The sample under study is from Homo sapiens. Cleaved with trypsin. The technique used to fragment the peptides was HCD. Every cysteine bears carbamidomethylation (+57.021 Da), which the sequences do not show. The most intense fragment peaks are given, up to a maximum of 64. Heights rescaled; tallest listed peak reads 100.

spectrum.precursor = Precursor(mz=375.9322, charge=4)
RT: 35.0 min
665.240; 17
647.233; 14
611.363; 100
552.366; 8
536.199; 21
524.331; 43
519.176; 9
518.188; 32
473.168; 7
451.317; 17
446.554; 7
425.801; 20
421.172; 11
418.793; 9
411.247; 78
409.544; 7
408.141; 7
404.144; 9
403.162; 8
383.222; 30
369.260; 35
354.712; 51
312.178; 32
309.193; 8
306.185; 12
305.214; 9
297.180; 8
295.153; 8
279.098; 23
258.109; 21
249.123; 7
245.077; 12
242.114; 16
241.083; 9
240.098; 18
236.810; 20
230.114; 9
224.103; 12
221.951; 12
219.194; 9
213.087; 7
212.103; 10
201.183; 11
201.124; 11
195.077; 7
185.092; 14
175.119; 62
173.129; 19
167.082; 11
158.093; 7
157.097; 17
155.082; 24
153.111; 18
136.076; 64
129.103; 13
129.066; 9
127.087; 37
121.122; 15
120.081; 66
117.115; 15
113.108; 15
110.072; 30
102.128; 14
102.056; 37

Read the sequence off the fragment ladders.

In neutral form, the 4+ precursor at m/z 375.9322 has a mass of 1499.700 Da.

The y series is read from the C-terminus and starts from water plus a proton (19.018):
y1 175.119: +156.101 = R
y2 312.178: +137.059 = H
y3 411.247: +99.069 = V
y4 524.331: +113.084 = L/I
y5 611.363: +87.032 = S
Going from the last y ion to the whole peptide (MH+): 889.34 = a stretch of undetermined residues

b series read N-terminus first; origin at a proton (1.007):
b2 258.109: +257.102 = a gap, perhaps A + W, or C(+57.02) + P, or E + Q
b3 421.172: +163.063 = Y
b4 536.199: +115.027 = D
b5 665.240: +129.041 = E

The complement of y 611.363 lies 225.11 from b 665.240: a gap, perhaps P + Q

These singly charged ions give only part of the sequence: [257.102]YDE[225.11]SLVHR. L stands for leucine or isoleucine, which have the same mass.

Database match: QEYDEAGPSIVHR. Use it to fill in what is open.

- QE: calculated 257.101, observed 257.102
- AGP: calculated 225.111, observed 225.11
The peptide's calculated mass is 1499.700 Da.

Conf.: secure
Fragment matches:
* 102.056 = immonium E
* 110.072 = immonium H
* 127.087 = internal GP-CO
* 129.066 = internal AG
* 136.076 = immonium Y
* 155.082 = internal GP
* 157.097 = internal PS-CO
* 158.093 = y1-NH3
* 167.082 = internal PS-H2O
* 173.129 = internal SI-CO
* 175.119 = y1
* 185.092 = internal PS
* 201.124 = internal SI
* 224.103 = internal GPS-H2O
* 230.114 = a2
* 236.810 = y6+++
* 240.098 = b2-H2O
* 241.083 = b2-NH3
* 242.114 = internal GPS
* 245.077 = internal DE
* 258.109 = b2
* 279.098 = internal YD
* 295.153 = y2-NH3
* 297.180 = y5-H2O++
* 306.185 = y5++
* 312.178 = y2
* 354.712 = y6++
* 383.222 = y7++
* 403.162 = b3-H2O
* 404.144 = b3-NH3
* 408.141 = internal EYD
* 411.247 = y3
* 421.172 = b3
* 518.188 = b4-H2O
* 519.176 = b4-NH3
* 524.331 = y4
* 536.199 = b4
* 611.363 = y5
* 647.233 = b5-H2O
* 665.240 = b5